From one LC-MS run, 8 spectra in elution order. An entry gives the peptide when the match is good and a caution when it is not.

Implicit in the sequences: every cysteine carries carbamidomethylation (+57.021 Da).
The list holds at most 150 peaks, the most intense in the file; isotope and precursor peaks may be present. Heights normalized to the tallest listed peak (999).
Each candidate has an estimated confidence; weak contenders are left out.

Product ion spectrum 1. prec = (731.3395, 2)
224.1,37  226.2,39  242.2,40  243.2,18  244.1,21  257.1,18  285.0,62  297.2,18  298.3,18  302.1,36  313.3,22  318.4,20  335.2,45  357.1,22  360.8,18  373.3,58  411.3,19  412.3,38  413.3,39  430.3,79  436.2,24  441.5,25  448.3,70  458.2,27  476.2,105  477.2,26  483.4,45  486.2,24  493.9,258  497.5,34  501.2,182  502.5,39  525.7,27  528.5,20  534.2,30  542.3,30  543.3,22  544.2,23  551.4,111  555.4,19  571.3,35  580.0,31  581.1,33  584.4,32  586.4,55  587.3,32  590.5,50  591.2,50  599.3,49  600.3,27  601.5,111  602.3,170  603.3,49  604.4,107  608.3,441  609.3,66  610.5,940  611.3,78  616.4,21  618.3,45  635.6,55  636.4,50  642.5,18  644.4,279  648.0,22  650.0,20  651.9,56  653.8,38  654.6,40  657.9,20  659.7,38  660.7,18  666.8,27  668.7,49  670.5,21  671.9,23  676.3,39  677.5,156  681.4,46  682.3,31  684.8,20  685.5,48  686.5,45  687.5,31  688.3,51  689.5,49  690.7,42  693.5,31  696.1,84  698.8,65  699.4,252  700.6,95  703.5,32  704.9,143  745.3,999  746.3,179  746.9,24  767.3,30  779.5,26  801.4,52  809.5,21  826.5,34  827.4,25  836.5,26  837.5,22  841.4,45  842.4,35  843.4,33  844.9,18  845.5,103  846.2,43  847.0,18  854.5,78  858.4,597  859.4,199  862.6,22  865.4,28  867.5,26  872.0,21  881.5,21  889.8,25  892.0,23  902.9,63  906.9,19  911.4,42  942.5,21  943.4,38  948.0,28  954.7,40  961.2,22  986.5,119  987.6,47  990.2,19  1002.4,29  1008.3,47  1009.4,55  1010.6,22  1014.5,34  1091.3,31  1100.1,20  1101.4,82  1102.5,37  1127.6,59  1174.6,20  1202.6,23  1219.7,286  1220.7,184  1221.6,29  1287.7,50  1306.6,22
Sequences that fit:
1. SSWDKIHCICR: 0.99
Explained intensity: 41%; Backbone bonds with an ion: 7 of 10
Assigned peaks: y5 745.3, y6 858.4, y4 608.3, y9++ or b10++ 644.4, y7++ 493.9, b6-H2O 699.4, y6 iso1 859.4, y5 iso1 746.3, y7 986.5, y8++ 551.4, b5 604.4, b4 476.2, y8 1101.4, b7 854.5, y4 iso1 609.3, b9 1127.6, b5-H2O 586.4, y4-NH3 591.2, y7 iso1 987.6, y6-NH3 841.4, y2 335.2, y8 iso1 1102.5, b8 1014.5, b4-H2O 458.2, b7-H2O 836.5, b4 iso1 477.2

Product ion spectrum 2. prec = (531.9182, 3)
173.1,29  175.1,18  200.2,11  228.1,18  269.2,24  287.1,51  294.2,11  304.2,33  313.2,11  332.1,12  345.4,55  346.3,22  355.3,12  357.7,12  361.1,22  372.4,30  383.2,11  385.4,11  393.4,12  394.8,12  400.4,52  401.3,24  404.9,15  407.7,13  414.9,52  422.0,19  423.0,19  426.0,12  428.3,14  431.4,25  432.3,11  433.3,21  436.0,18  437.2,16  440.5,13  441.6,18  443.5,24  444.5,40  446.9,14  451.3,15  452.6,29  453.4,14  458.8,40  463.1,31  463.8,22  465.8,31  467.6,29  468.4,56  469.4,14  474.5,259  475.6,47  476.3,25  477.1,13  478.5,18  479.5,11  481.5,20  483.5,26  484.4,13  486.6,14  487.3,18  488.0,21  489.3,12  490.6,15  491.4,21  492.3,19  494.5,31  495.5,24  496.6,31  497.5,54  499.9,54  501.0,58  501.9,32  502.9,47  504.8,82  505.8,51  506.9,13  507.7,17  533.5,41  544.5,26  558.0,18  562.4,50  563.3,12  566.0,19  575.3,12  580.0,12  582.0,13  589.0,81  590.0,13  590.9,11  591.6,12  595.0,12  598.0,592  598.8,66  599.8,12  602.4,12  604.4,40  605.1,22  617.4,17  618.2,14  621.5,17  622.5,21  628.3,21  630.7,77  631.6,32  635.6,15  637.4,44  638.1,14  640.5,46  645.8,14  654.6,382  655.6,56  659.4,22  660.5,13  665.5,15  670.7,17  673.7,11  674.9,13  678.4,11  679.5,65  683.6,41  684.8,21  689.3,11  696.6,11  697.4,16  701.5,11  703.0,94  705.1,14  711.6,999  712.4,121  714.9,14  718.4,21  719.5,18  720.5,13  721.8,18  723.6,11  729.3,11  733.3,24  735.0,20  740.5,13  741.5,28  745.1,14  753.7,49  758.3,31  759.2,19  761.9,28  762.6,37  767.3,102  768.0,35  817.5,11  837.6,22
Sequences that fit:
1. ATNLEDM[+15.9949]LKEEER: 0.99
Explained intensity: 37%; Backbone bonds with an ion: 6 of 12
Assigned peaks: y11++ 711.6, y9++ 598.0, y10++ 654.6, y9-H2O++ 589.0, b4 400.4, y4 562.4, y2 304.2, b2 173.1, y3 433.3, y4 iso1 563.3

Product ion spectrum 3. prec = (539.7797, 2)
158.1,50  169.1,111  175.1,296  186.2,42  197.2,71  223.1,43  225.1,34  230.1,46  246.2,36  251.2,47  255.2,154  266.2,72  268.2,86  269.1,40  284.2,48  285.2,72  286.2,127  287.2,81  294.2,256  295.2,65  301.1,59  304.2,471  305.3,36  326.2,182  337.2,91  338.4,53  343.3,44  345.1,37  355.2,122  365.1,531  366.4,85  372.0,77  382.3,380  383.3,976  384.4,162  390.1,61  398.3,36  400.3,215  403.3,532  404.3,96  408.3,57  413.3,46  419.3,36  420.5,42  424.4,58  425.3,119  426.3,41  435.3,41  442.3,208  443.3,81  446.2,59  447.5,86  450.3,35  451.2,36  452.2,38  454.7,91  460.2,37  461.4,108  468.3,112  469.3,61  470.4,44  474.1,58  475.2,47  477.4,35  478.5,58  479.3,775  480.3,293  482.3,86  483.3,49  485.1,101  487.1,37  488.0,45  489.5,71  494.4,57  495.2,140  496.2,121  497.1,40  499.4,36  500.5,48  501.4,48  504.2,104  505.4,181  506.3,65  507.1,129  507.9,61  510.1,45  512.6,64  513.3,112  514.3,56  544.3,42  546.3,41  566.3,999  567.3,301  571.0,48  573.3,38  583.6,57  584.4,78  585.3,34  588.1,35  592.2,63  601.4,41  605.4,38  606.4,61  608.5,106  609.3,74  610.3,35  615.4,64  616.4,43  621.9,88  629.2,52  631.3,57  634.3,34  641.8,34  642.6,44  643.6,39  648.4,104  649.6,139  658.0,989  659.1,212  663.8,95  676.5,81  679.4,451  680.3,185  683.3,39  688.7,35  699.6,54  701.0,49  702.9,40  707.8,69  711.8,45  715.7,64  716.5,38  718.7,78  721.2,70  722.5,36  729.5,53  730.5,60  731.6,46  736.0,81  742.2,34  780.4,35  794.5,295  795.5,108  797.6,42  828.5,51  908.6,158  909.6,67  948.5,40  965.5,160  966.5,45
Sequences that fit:
1. LGNDLYVER: 0.99
Explained intensity: 38%; Backbone bonds with an ion: 8 of 8
Assigned peaks: y4 566.3, b4-NH3 383.3, y3 403.3, y2 304.2, y5 679.4, b4-H2O 382.3, y4 iso1 567.3, y1 175.1, y6 794.5, b4 400.3, y5 iso1 680.3, b4-NH3 iso1 384.4, y8 965.5, y7 908.6, y2-H2O 286.2, b5 513.3, y6 iso1 795.5, a6 648.4, y3 iso1 404.3, b3-NH3 268.2, b6 676.5, b3 285.2, y7 iso1 909.6, y1-NH3 158.1, y8 iso1 966.5, y8-NH3 948.5

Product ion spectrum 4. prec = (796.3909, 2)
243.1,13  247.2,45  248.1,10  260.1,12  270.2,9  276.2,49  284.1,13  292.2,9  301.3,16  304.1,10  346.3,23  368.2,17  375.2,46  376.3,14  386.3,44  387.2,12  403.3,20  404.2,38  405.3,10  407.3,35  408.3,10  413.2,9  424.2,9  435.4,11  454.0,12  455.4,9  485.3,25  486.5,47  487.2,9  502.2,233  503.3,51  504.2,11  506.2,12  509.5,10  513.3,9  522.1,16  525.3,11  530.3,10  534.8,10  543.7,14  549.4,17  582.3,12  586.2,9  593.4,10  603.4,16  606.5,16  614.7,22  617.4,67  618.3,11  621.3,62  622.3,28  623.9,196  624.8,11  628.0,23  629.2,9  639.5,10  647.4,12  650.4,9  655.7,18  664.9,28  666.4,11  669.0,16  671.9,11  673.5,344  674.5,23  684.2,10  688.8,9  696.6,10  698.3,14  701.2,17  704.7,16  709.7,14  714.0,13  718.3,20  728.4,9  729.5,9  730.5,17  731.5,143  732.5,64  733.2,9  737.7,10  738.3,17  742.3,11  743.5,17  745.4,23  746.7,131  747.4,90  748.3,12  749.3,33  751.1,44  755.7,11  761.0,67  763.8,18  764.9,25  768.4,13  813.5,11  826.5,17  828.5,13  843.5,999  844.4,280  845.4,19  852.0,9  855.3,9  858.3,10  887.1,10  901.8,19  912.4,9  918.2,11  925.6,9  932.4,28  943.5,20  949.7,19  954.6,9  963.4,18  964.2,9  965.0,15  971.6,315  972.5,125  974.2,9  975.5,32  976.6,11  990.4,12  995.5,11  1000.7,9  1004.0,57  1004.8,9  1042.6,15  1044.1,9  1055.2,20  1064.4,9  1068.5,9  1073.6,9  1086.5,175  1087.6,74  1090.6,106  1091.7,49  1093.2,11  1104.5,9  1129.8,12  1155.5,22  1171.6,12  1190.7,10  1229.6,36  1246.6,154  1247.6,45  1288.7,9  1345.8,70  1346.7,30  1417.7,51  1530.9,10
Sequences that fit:
1. VFVCDKPEDVVER: 0.99
Explained intensity: 69%; Backbone bonds with an ion: 10 of 12
Assigned peaks: y7 843.5, y11++ 673.5, y8 971.6, y7 iso1 844.4, y4 502.2, y10++ 623.9, y9 1086.5, y10 1246.6, b6-H2O 731.5, y12++ 746.7, y8 iso1 972.5, b9 1090.6, y9 iso1 1087.6, y11 1345.8, y5 617.4, b5 621.3, y4 iso1 503.3, b12 1417.7, b9 iso1 1091.7, y8++ 486.5, b6++ 375.2, y10 iso1 1247.6, b2 247.2, y3-NH3 386.3, y10-NH3 1229.6, b6 749.3, b8 975.5, y11 iso1 1346.7, b5 iso1 622.3, y4-NH3 485.3, b3 346.3, y3 403.3, y3-NH3 iso1 387.2, b8 iso1 976.6, y5 iso1 618.3

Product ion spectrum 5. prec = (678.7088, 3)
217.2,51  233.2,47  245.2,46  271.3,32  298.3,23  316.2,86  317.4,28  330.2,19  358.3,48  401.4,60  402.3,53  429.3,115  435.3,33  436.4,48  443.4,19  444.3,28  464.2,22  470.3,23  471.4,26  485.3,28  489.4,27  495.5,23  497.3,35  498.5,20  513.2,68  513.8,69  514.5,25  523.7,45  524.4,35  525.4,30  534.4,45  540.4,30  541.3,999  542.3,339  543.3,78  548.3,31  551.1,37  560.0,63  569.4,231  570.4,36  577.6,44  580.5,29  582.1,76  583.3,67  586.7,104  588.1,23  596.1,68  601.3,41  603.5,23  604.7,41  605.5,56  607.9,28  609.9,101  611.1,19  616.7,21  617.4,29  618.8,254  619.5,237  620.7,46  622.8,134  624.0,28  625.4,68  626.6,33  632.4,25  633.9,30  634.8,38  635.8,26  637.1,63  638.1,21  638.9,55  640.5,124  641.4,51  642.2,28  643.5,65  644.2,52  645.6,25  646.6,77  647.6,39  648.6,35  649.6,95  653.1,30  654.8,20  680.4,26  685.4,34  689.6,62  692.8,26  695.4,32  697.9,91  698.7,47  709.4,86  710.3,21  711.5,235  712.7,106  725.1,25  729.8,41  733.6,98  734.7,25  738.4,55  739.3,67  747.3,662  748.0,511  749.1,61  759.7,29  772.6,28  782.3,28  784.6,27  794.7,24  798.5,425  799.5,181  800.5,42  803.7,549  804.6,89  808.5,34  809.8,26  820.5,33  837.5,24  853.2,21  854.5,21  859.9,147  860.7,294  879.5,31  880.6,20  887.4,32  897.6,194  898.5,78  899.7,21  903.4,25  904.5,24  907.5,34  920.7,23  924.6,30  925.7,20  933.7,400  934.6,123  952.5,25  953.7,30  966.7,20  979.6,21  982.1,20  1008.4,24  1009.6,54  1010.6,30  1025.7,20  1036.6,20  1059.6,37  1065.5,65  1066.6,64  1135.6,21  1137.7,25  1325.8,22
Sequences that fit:
1. APFILDQSHKVSAVPATPR: 0.99
Explained intensity: 49%; Backbone bonds with an ion: 10 of 18
Assigned peaks: y5 541.3, y14++ or b14++ 747.3, y15++ 803.7, y8 798.5, y17++ 933.7, y5 iso1 542.3, b11++ 618.8, y7 711.5, b10++ 569.4, y9 897.6, y8 iso1 799.5, y16++ 859.9, y17+++ 622.8, y6 640.5, b4 429.3, y7 iso1 712.7, b11-H2O++ 609.9, b13++ 697.9, b3 316.2, y9 iso1 898.5, b9 1009.6, y6 iso1 641.4, b9 iso1 1010.6, y4 444.3, b10 1137.7, y10 1025.7

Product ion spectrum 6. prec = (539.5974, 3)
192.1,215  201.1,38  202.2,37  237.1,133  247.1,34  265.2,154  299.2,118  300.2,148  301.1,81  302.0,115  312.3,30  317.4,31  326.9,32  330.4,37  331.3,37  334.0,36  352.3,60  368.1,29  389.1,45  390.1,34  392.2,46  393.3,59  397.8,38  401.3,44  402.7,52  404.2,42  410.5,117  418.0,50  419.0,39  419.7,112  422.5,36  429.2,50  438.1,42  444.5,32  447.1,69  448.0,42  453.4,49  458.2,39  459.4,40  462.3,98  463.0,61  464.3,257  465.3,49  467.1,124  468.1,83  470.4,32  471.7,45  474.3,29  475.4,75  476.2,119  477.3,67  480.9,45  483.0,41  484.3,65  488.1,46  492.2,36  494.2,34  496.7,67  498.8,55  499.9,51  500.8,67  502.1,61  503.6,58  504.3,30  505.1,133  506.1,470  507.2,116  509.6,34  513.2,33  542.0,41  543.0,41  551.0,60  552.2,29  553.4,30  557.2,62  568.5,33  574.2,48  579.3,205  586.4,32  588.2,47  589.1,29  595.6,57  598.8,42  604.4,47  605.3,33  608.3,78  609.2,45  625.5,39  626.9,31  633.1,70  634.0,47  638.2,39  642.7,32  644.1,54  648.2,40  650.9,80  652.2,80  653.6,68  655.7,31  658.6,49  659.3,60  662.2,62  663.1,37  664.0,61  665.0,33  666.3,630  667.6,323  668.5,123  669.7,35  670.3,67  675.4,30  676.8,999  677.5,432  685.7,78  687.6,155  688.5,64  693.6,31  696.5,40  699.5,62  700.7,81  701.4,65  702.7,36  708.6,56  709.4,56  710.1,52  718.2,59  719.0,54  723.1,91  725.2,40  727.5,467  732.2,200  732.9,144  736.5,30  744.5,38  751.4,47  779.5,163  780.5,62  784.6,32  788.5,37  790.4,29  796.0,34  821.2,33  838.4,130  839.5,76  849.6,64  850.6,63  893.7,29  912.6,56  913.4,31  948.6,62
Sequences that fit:
1. YTSKNEDLSDFGLK: 0.99
Explained intensity: 32%; Backbone bonds with an ion: 6 of 13
Assigned peaks: y12++ 676.8, y6 666.3, y13++ 727.5, y4 464.3, y5 579.3, y7 779.5, b2 265.2, y3-NH3 300.2, a2 237.1, b7 838.4, b8++ 476.2, y3-H2O 299.2, b7++ 419.7, b4-H2O 462.3, b7 iso1 839.5, y7 iso1 780.5, y4 iso1 465.3

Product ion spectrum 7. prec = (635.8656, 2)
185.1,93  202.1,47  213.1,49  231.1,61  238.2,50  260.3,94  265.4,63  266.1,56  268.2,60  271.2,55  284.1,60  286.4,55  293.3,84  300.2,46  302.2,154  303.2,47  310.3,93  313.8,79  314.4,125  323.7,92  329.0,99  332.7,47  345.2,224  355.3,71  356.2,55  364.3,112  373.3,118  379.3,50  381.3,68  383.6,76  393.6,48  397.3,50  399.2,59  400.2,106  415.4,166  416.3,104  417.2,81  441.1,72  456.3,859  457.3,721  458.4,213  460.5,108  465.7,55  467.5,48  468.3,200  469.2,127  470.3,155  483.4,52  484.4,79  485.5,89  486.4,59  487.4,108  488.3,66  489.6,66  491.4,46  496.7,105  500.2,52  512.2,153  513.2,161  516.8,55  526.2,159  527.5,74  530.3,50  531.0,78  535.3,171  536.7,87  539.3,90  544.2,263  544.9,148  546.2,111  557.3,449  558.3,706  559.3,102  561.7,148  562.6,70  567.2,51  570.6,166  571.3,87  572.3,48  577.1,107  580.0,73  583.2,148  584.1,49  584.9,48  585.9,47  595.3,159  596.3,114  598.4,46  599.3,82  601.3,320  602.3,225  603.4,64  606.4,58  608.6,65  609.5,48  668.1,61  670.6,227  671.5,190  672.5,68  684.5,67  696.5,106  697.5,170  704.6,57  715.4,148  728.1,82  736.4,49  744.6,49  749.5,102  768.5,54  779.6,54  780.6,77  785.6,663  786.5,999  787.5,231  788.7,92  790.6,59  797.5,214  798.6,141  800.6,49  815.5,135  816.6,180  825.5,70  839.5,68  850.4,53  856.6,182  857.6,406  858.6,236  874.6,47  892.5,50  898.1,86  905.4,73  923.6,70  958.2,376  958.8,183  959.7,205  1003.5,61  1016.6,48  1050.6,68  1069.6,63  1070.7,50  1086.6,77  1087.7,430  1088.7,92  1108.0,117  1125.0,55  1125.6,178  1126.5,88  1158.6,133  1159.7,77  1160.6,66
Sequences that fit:
1. IAETADLTPVLK: 0.99
Explained intensity: 23%; Backbone bonds with an ion: 8 of 11
Assigned peaks: y4 456.3, y7 785.6, y5 557.3, b6 601.3, y6 670.6, b8-H2O 797.5, b5-H2O 468.3, y8 856.6, b4 415.4, b8-H2O iso1 798.6, b8 815.5, b3 314.4, b7-H2O 696.5, y2 260.3, b2 185.1, y10 1086.6, y8-NH3 839.5, y10-NH3 1069.6, a3 286.4, y7-NH3 768.5, b4-H2O 397.3, y10-NH3 iso1 1070.7

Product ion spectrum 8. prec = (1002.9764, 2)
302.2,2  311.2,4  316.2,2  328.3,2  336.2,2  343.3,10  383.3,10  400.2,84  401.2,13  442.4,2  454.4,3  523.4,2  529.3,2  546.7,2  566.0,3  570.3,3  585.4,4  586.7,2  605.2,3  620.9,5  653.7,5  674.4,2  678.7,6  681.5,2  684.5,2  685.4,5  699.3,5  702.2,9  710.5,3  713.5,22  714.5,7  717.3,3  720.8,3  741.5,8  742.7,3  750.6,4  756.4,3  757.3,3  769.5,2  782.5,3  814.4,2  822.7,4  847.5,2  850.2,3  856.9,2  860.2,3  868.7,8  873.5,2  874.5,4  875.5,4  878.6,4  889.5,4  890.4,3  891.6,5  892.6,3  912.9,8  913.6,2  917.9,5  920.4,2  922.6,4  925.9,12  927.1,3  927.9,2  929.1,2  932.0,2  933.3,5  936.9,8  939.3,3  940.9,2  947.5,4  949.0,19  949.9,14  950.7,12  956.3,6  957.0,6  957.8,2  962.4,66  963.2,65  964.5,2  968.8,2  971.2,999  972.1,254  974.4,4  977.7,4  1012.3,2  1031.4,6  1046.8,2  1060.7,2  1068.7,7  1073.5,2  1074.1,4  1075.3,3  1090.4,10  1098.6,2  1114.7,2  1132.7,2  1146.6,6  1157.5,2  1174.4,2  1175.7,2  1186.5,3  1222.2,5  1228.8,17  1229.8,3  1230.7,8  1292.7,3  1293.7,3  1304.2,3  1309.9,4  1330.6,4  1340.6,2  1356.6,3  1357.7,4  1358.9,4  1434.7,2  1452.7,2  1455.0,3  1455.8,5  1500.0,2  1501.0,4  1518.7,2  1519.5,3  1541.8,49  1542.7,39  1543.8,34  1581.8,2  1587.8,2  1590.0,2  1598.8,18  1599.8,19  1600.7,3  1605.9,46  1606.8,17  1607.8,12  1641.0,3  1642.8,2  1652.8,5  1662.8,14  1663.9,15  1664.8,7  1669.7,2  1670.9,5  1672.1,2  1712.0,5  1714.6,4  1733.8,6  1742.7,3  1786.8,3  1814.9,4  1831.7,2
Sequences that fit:
1. RAGDSPECTVTM[+15.9949]VLEAPR: 0.60
Assigned peaks: b4 400.2, y14 1605.9, b7 713.5, y14 iso1 1606.8, b4 iso1 401.2, b7 iso1 714.5

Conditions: Sample origin: Sus scrofa domesticus. Recorded for this sample: strain: Pietrain; material: ejaculated spermatozoa; health: mature fertile; fraction: gel band 3; extract: SDS extraction, SDS-PAGE in-gel tryptic digest. For digestion, trypsin was used. The instrument in this experiment was LTQ Orbitrap Velos; ions were fragmented by CID. Fragment tolerance: 0.5 m/z.